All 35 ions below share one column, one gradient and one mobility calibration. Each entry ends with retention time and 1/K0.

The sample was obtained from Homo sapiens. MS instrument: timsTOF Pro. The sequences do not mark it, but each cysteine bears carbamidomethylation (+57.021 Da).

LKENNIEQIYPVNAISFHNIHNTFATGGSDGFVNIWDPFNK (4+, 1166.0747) RT 96.0 min; 1/K0 = 1.212
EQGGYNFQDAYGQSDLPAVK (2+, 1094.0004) RT 61.7 min; 1/K0 = 1.252
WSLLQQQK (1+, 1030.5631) RT 45.8 min; 1/K0 = 1.059
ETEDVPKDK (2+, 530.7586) RT 5.0 min; 1/K0 = 0.858
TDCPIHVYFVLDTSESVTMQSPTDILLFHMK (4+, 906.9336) RT 101.8 min; 1/K0 = 1.092
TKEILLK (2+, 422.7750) RT 20.9 min; 1/K0 = 0.802
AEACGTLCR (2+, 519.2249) RT 18.0 min; 1/K0 = 0.847
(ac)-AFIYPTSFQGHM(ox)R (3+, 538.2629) RT 34.1 min; 1/K0 = 0.835
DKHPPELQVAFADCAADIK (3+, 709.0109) RT 57.9 min; 1/K0 = 0.897
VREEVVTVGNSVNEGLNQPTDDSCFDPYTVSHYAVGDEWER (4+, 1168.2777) RT 75.7 min; 1/K0 = 1.032
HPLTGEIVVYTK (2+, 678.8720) RT 42.4 min; 1/K0 = 1.014
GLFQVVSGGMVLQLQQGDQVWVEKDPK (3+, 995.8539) RT 93.4 min; 1/K0 = 1.215
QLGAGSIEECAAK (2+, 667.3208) RT 35.6 min; 1/K0 = 0.962
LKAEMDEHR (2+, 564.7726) RT 11.8 min; 1/K0 = 0.883
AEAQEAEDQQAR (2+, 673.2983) RT 14.0 min; 1/K0 = 0.929
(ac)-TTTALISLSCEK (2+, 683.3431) RT 50.8 min; 1/K0 = 0.984
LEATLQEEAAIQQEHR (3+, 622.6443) RT 41.7 min; 1/K0 = 0.912
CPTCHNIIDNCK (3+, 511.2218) RT 22.9 min; 1/K0 = 0.822
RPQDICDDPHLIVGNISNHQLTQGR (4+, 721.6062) RT 52.1 min; 1/K0 = 0.990
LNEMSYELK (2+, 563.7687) RT 42.3 min; 1/K0 = 0.897
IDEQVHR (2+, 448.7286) RT 10.4 min; 1/K0 = 0.781
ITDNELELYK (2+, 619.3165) RT 48.6 min; 1/K0 = 0.942
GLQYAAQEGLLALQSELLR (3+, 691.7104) RT 101.5 min; 1/K0 = 0.982
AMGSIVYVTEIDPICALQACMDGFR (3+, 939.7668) RT 107.0 min; 1/K0 = 1.027
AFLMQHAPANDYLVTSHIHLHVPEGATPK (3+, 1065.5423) RT 62.6 min; 1/K0 = 1.112
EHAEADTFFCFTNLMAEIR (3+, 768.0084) RT 98.6 min; 1/K0 = 0.937
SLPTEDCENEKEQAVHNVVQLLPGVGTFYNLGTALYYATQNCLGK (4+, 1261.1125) RT 107.8 min; 1/K0 = 1.179
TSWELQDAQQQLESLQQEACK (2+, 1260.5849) RT 80.4 min; 1/K0 = 1.306
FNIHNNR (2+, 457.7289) RT 10.4 min; 1/K0 = 0.835
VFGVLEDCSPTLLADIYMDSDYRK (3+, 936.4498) RT 94.4 min; 1/K0 = 1.146
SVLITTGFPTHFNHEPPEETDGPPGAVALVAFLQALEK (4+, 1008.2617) RT 107.1 min; 1/K0 = 0.995
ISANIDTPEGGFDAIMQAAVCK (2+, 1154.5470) RT 88.7 min; 1/K0 = 1.294
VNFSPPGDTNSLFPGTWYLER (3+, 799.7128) RT 92.8 min; 1/K0 = 0.932
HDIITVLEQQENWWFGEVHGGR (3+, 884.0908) RT 97.9 min; 1/K0 = 1.002
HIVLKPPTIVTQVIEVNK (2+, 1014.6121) RT 68.1 min; 1/K0 = 1.224